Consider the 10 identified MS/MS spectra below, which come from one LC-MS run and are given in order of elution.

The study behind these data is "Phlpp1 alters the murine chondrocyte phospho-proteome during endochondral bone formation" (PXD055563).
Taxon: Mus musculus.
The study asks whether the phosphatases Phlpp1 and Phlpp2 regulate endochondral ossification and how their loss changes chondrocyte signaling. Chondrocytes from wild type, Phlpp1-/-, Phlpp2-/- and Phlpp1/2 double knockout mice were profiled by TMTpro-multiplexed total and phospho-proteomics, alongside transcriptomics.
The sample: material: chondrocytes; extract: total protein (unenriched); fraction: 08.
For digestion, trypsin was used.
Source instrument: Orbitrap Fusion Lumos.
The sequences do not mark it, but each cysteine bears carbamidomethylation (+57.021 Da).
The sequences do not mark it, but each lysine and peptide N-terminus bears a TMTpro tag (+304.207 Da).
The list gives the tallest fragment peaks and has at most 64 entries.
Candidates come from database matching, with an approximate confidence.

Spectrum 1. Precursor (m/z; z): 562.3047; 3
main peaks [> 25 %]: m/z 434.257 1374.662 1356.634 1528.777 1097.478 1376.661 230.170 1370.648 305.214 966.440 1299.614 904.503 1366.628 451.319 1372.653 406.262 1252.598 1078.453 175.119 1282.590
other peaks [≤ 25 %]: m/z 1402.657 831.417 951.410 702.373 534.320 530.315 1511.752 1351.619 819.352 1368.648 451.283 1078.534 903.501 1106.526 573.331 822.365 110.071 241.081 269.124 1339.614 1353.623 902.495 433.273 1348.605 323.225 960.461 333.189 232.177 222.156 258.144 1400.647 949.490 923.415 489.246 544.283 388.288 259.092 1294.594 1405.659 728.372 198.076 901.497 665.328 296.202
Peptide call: EREEEEQK (99%)
Mods: only the fixed ones; Backbone bonds with an ion: 4 of 7; Stretches of unproven order: R2-E5
Labelled peaks: 434.26 is b1 | 305.21 is intact tag | 451.32 is y1 | 406.26 is a1 | 831.42 is b4-NH3 | 702.37 is b3-NH3 | 1078.53 is y6-NH3 | 1106.53 is b6 | 573.33 is b2-NH3 | 960.46 is b5-NH3 | 949.49 is y5-NH3 | 489.25 is b5^2

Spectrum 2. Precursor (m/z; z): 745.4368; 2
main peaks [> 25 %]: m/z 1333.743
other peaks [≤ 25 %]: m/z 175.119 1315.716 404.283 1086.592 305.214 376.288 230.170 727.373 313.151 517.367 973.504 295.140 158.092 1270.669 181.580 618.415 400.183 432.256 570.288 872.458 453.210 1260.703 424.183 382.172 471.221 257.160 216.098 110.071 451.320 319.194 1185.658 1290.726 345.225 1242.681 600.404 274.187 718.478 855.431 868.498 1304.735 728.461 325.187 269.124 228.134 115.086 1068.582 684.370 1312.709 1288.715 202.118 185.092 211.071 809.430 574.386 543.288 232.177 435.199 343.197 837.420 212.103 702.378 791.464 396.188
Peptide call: VLTQPSQSAVR (99%)
Mods: only the fixed ones; Backbone bonds with an ion: 7 of 10; Stretches of unproven order: Q4-Q7
Labelled peaks: 175.12 is y1 | 404.28 is b1 | 1086.59 is y10 | 305.21 is intact tag | 376.29 is a1 | 727.37 is y7-NH3 | 313.15 is QPS internal | 517.37 is b2 | 973.50 is y9 | 295.14 is QPS-H2O internal | 158.09 is y1-NH3 | 618.42 is b3 | 400.18 is PSQS internal | 432.26 is y4 | 570.29 is PSQSAV internal | 872.46 is y8 | 471.22 is PSQSA internal | 257.16 is y2-NH3 | 345.23 is y3 | 600.40 is b3-H2O | 274.19 is y2 | 855.43 is y8-NH3 | 728.46 is b4-H2O | 325.19 is LTQ-H2O internal | 1068.58 is y10-H2O | 543.29 is y5-NH3 | 343.20 is LTQ internal

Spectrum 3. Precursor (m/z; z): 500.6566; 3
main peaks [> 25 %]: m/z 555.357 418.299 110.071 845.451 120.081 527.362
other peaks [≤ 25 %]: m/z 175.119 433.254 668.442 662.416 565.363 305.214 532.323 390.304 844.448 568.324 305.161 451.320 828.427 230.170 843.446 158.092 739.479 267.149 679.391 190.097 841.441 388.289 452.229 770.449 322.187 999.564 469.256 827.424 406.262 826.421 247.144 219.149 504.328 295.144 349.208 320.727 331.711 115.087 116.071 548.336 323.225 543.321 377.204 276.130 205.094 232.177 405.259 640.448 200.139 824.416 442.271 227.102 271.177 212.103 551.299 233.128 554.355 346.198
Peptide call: LHLAVPNK (99%)
Mods: only the fixed ones; Backbone bonds with an ion: 7 of 7; Stretches of unproven order: none
Labelled peaks: 555.36 is b2 | 418.30 is b1 | 110.07 is immonium H | 527.36 is a2 | 668.44 is b3 | 662.42 is y3 | 565.36 is y2 | 305.21 is intact tag | 390.30 is a1 | 451.32 is y1 | 739.48 is b4 | 322.19 is HLA internal | 331.71 is y3^2 | 548.34 is y2-NH3 | 640.45 is a3 | 212.10 is PN internal

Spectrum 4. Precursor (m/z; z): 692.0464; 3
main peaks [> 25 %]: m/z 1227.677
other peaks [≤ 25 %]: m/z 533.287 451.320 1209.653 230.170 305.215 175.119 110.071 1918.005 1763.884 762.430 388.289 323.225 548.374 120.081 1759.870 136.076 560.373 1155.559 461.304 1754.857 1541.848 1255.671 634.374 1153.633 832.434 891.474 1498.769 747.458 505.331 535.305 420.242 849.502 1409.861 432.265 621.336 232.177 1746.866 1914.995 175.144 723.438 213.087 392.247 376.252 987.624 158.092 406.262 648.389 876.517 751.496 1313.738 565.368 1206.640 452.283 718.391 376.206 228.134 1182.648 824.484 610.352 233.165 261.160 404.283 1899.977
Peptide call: DKFNEALDIMNR (90%)
Mods: only the fixed ones; Backbone bonds with an ion: 5 of 11; Stretches of unproven order: K2-E5, L7-D8, I9-N11
Labelled peaks: 533.29 is y4 | 305.22 is intact tag | 175.12 is y1 | 120.08 is immonium F | 1541.85 is b8 | 832.43 is y7 | 420.24 is b1 | 392.25 is a1 | 158.09 is y1-NH3 | 1313.74 is b6

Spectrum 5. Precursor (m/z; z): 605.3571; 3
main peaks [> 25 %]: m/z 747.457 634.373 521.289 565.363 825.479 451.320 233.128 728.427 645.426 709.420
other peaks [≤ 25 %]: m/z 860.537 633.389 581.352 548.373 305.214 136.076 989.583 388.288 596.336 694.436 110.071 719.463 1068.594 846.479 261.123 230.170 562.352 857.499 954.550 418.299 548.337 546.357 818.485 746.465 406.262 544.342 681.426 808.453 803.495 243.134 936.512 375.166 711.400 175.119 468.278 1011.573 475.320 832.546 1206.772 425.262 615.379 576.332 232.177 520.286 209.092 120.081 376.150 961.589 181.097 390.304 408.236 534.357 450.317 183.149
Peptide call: LGSALGGPYLGVHLR (99%)
Mods: only the fixed ones; Backbone bonds with an ion: 12 of 14; Stretches of unproven order: G11-V12, H13-L14
Labelled peaks: 633.39 is b4 | 581.35 is y5 | 305.21 is intact tag | 136.08 is immonium Y | 694.44 is y6 | 110.07 is immonium H | 1068.59 is y10 | 562.35 is b3 | 857.50 is y7 | 954.55 is y8 | 418.30 is b1 | 544.34 is b3-H2O | 803.50 is b6 | 175.12 is y1 | 1011.57 is y9 | 475.32 is b2 | 425.26 is y3 | 615.38 is b4-H2O | 390.30 is a1 | 408.24 is y3-NH3 | 534.36 is a3
Apparently also in the isolation window: TDLLLEPYNK (3+, m/z 605.36): 451.32 is y1 | 521.29 is b2 | 565.36 is y2 | 634.37 is b3 | 728.43 is y3 | 747.46 is b4 | 825.48 is y4 | 860.54 is b5 | 989.58 is b6

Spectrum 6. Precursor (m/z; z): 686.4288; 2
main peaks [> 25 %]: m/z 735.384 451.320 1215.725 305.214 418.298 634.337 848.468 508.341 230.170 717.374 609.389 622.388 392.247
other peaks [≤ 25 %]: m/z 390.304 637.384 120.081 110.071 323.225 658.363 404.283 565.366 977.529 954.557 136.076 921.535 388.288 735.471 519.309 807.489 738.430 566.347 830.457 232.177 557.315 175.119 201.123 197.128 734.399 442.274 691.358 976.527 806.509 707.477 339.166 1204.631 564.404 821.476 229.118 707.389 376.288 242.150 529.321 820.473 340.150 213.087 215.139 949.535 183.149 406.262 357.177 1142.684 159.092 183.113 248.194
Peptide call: LFGIADK (99%)
Mods: only the fixed ones; Backbone bonds with an ion: 6 of 6; Stretches of unproven order: none
Labelled peaks: 451.32 is y1 | 305.21 is intact tag | 418.30 is b1 | 622.39 is b3 | 390.30 is a1 | 637.38 is y3 | 120.08 is immonium F | 565.37 is b2 | 954.56 is y6 | 921.54 is b6 | 735.47 is b4 | 807.49 is y5 | 566.35 is y2 | 806.51 is b5 | 707.48 is a4 | 242.15 is GIA internal | 357.18 is GIAD internal

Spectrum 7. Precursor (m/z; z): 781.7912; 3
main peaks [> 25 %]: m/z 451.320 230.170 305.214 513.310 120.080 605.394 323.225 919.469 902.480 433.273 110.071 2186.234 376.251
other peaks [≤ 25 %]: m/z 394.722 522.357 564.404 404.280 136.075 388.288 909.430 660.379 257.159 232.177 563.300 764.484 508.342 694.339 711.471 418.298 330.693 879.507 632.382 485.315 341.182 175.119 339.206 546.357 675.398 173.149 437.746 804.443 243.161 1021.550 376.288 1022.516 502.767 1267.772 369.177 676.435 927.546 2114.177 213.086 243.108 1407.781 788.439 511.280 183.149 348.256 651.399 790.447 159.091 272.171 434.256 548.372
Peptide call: QLEEDIKDLEAK (99%)
Mods: only the fixed ones; Backbone bonds with an ion: 10 of 11; Stretches of unproven order: I6-K7
Labelled peaks: 451.32 is y1 | 305.21 is intact tag | 919.47 is b5 | 433.27 is b1 | 522.36 is y2 | 764.48 is y4 | 879.51 is y5 | 546.36 is b2 | 675.40 is b3 | 804.44 is b4 | 651.40 is y3 | 790.45 is b8^2

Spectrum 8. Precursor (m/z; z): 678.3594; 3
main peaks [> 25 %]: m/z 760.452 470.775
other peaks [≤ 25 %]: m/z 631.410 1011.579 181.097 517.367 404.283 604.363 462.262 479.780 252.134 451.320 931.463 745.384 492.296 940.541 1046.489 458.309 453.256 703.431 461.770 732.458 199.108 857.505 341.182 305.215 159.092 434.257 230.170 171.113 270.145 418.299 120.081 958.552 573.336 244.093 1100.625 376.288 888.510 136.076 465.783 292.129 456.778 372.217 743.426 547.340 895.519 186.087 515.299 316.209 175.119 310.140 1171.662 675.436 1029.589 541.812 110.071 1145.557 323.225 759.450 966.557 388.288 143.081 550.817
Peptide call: ELGVGQVDWGDDLGLR (99%)
Mods: only the fixed ones; Backbone bonds with an ion: 12 of 15; Stretches of unproven order: G10-D11, L13-L15
Labelled peaks: 760.45 is b5 | 604.36 is b3 | 931.46 is y8 | 745.38 is y7 | 1046.49 is y9 | 458.31 is y4 | 703.43 is b4 | 732.46 is a5 | 305.22 is intact tag | 159.09 is immonium W | 434.26 is b1 | 573.34 is y5 | 888.51 is b6 | 547.34 is b2 | 175.12 is y1 | 675.44 is a4 | 1145.56 is y10

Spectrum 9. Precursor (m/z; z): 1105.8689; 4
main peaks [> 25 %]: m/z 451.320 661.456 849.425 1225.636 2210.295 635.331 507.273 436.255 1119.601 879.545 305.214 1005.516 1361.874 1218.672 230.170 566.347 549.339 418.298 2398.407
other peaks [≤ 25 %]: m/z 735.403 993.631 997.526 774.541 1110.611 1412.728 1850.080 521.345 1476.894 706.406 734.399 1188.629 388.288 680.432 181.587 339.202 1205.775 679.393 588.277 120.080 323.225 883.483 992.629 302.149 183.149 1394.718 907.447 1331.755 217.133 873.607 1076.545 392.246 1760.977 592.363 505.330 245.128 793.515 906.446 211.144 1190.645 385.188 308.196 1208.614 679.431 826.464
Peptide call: LSSSFGNLDPFGTGQPLPPLQIPQQSAQHSIVLPLK (90%)
Mods: only the fixed ones; Backbone bonds with an ion: 15 of 35; Stretches of unproven order: P10-L17, P18-I22, P23-I31, P34-L35
Labelled peaks: 451.32 is y1 | 661.46 is y3 | 1225.64 is b9 | 436.26 is QPLP internal | 305.21 is intact tag | 549.34 is PPLQI internal | 418.30 is b1 | 2398.41 is y19 | 997.53 is b7 | 774.54 is y4 | 1110.61 is b8 | 1850.08 is y14 | 339.20 is QPL internal | 679.39 is b4 | 588.28 is PFGTGQ internal | 120.08 is immonium F | 883.48 is b6 | 302.15 is PFG internal | 873.61 is y5 | 1760.98 is y30-NH3^2 | 592.36 is b3 | 505.33 is b2 | 308.20 is PLP internal | 1208.61 is b9-NH3 | 826.46 is b5

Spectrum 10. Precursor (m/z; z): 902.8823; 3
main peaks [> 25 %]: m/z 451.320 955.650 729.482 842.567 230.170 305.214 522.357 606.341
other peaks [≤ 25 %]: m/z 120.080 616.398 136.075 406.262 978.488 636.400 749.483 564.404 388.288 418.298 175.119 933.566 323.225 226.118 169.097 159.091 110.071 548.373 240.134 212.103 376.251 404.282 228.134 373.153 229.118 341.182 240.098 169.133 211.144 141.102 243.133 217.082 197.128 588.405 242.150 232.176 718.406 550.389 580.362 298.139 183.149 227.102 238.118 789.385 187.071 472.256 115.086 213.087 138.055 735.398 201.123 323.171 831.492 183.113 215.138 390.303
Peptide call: TPIIIIPAATTSLITM[+15.9949]LNAK (90%)
Mods: oxidation on M16; Backbone bonds with an ion: 9 of 19; Stretches of unproven order: P2-I3, P7-M16
Labelled peaks: 451.32 is y1 | 955.65 is b6 | 729.48 is b4 | 842.57 is b5 | 305.21 is intact tag | 522.36 is y2 | 616.40 is b3 | 406.26 is b1 | 636.40 is y3 | 749.48 is y4 | 933.57 is y6-CH4SO | 169.10 is PA internal | 240.13 is PAA internal | 228.13 is LN internal | 341.18 is PAAT internal | 211.14 is PI internal | 141.10 is PA-CO internal | 197.13 is IT-H2O internal | 588.41 is a3 | 183.15 is PI-CO internal | 201.12 is SL internal | 183.11 is SL-H2O internal | 215.14 is IT internal